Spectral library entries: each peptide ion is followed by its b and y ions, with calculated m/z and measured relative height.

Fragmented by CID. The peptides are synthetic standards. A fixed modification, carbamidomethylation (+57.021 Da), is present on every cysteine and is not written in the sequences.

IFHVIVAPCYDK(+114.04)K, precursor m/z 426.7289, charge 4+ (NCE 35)
147.113 2 y1
195.129 3 y2 2+
199.613 1 b3 2+
249.147 1 b4 2+
252.642 1 y3 2+
261.160 5 b2
305.689 6 b5 2+
308.813 5 y6 3+
332.492 5 y7 3+
334.174 6 y4 2+
355.223 3 b6 2+
365.515 2 y8 3+
389.251 12 y2
390.742 11 b7 2+
398.219 23 b3
403.210 4 y9 3+
414.189 4 y5 2+
439.268 5 b8 2+
462.716 61 y6 2+
481.919 3 y11 3+
497.287 7 b4
498.234 22 y7 2+
504.278 15 y3
519.284 11 b9 2+
519.934 4 b12 3+
530.941 100 y12 3+
547.769 14 y8 2+
600.815 5 b10 2+
604.311 2 y9 2+
610.371 8 b5
658.329 6 b11 2+
667.341 25 y4
709.440 7 b6
780.477 13 b7
827.372 1 y5
924.424 2 y6

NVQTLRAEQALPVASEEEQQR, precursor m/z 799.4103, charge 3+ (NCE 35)
303.178 6 y2
431.236 10 y3
456.749 1 b8 2+
520.778 11 b9 2+
538.254 5 y9 2+
556.309 70 b5
560.279 18 y4
586.781 100 y10 2+
612.838 91 b11 2+
643.323 3 y11 2+
661.365 8 b12 2+
689.321 25 y5
710.899 10 b13 2+
712.410 3 b6
742.871 5 y13 2+
746.418 35 b14 2+
783.447 4 b7
789.934 16 b15 2+
818.364 14 y6
854.455 12 b16 2+
905.396 37 y7
912.490 4 b8
918.976 23 b17 2+
976.433 17 y8
977.503 8 y17 2+
983.497 33 b18 2+
1028.027 1 y18 2+
1040.548 4 b9
1047.527 30 b19 2+
1075.501 4 y9
1092.056 4 y19 2+
1111.585 51 b10
1172.554 96 y10
1224.670 74 b11
1420.791 1 b13

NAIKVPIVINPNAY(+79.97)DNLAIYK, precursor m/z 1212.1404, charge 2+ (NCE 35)
423.260 14 y3
427.266 15 b4
494.297 14 y4
526.335 100 b5
531.837 2 b10 2+
580.364 4 b11 2+
607.381 9 y5
623.388 7 b6
632.784 3 y10 2+
637.385 3 b12 2+
672.904 1 b13 2+
681.310 1 y11 2+
721.424 42 y6
736.472 21 b7
738.332 19 y12 2+
835.540 15 b8
836.451 11 y7
908.953 7 b16 2+
948.624 48 b9
949.477 46 y16 2+
965.495 4 b17 2+
999.011 5 y17 2+
1062.667 48 b10
1079.481 13 y8
1150.518 13 y9
1155.119 68 y20 2+
1159.720 6 b11
1264.561 35 y10
1273.763 3 b12
1344.800 15 b13
1361.614 79 y11
1475.657 45 y12
1588.741 32 y13
1687.809 29 y14
1702.856 8 b15
1800.893 25 y15
1897.946 74 y16
1929.983 3 b17
1997.014 13 y17

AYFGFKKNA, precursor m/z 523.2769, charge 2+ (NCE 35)
204.098 3 y2
235.108 15 b2
304.182 2 y5 2+
332.193 6 y3
357.684 1 b6 2+
382.176 5 b3
406.227 100 y7 2+
421.732 2 b7 2+
439.198 3 b4
460.288 8 y4
478.753 13 b8 2+
487.758 56 y8 2+
586.266 3 b5
607.356 8 y5
664.378 34 y6
714.361 2 b6
811.446 42 y7
842.456 13 b7

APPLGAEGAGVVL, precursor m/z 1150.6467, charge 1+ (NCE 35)
436.255 4 b5
507.293 3 b6
636.335 10 b7
644.361 2 y7
693.357 7 b8
764.394 19 b9
821.415 11 b10
920.484 98 b11
982.557 13 y11
1019.552 100 b12
1079.609 5 y12

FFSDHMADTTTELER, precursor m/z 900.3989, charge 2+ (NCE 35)
295.144 1 b2
382.176 2 b3
417.246 6 y3
418.673 1 b7 2+
497.203 3 b4
546.288 6 y4
577.235 2 b10 2+
634.262 19 b5
647.336 9 y5
652.301 28 y11 2+
692.280 2 b12 2+
709.814 11 y12 2+
748.384 19 y6
753.330 34 y13 2+
765.302 37 b6
813.343 1 b14 2+
826.865 16 y14 2+
836.340 26 b7
849.431 52 y7
951.367 31 b8
964.458 39 y8
1035.495 100 y9
1052.414 7 b9
1153.462 3 b10
1166.536 67 y10
1254.510 2 b11
1303.595 18 y11
1383.552 5 b12
1418.622 5 y12
1496.636 2 b13
1505.654 5 y13
1625.679 7 b14
1652.722 3 y14

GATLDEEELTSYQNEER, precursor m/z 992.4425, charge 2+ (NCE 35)
304.162 4 y2
433.204 5 y3
458.225 2 b5
547.247 25 y4
570.270 2 y9 2+
587.267 2 b6
675.306 42 y5
699.313 3 y11 2+
716.310 6 b7
821.347 2 y13 2+
838.369 57 y6
845.352 15 b8
877.889 3 y14 2+
925.401 100 y7
928.413 23 y15 2+
958.436 34 b9
963.932 3 y16 2+
1026.449 83 y8
1059.484 31 b10
1139.533 32 y9
1146.516 13 b11
1268.575 21 y10
1309.579 11 b12
1397.618 10 y11
1437.638 13 b13
1526.661 9 y12
1551.681 3 b14
1641.688 7 y13
1680.724 7 b15
1809.766 4 b16

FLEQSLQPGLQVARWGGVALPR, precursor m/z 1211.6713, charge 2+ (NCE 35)
385.256 1 y3
390.202 1 b3
456.293 3 y4
518.261 2 b4
555.361 2 y5
605.293 2 b5
612.383 3 y6
655.378 2 y12 2+
669.404 9 y7
711.920 1 y13 2+
718.377 4 b6
740.431 2 y14 2+
788.957 24 y15 2+
846.436 3 b7
852.986 10 y16 2+
855.484 20 y8
909.529 7 y17 2+
934.494 1 b17 2+
953.044 14 y18 2+
984.029 2 b18 2+
1000.510 3 b9
1011.585 3 y9
1017.074 100 y19 2+
1019.547 3 b19 2+
1081.595 9 y20 2+
1082.622 3 y10
1113.594 2 b10
1124.615 1 b21 2+
1138.137 6 y21 2+
1181.690 8 y11
1241.652 4 b11
1309.749 2 y12
1340.721 2 b12
1411.758 1 b13
1422.833 1 y13
1479.854 2 y14
1567.859 10 b14
1576.907 9 y15
1704.966 2 y16
1753.938 4 b15
1810.960 3 b16
1867.981 2 b17
1967.050 4 b18

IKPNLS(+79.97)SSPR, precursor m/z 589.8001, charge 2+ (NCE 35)
175.119 2 y1
242.186 26 b2
272.172 9 y2
339.239 1 b3
359.204 3 y3
420.684 19 y7 2+
446.236 7 y4
453.282 2 b4
454.218 2 b8 2+
469.211 36 y8 2+
502.744 1 b9 2+
533.258 8 y9 2+
566.366 4 b5
613.234 4 y5
726.318 1 y6
820.396 9 b7
840.361 15 y7
907.428 3 b8
937.414 100 y8
1004.481 1 b9

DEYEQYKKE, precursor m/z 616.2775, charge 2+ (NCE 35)
245.077 21 b2
276.155 23 y2
404.250 17 y3
408.140 12 b3
412.711 2 y6 2+
478.703 1 b7 2+
494.243 100 y7 2+
537.183 13 b4
542.751 13 b8 2+
558.764 64 y8 2+
567.314 22 y4
665.241 9 b5
695.372 24 y5
824.415 30 y6
828.305 24 b6
956.400 4 b7
987.478 25 y7
1084.495 11 b8

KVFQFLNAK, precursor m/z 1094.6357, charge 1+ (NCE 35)
332.193 2 y3
375.239 10 b3
445.277 7 y4
503.298 6 b4
592.345 32 y5
650.366 23 b5
720.404 13 y6
763.450 58 b6
867.472 58 y7
877.493 41 b7
948.530 100 b8
966.541 92 y8

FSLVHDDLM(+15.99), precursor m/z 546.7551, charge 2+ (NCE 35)
166.053 15 y1
235.108 12 b2
279.137 13 y2
292.663 1 b5 2+
348.192 5 b3
350.177 2 b6 2+
394.164 3 y3
407.690 3 b7 2+
429.705 13 y7 2+
447.260 15 b4
464.232 7 b8 2+
473.221 6 y8 2+
509.191 15 y4
584.319 17 b5
646.250 31 y5
699.346 17 b6
745.319 24 y6
814.373 22 b7
858.403 42 y7
927.457 100 b8
945.435 11 y8

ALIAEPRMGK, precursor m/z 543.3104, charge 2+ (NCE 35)
185.128 14 b2
204.134 1 y2
294.668 2 y5 2+
298.213 15 b3
335.175 2 y3
359.189 2 y6 2+
369.250 9 b4
376.227 1 b7 2+
394.708 13 y7 2+
451.250 100 y8 2+
470.258 8 b9 2+
491.276 2 y4
498.292 13 b5
507.792 14 y9 2+
588.329 82 y5
717.371 37 y6
751.446 3 b7
788.408 74 y7
882.487 2 b8
901.492 23 y8
939.508 4 b9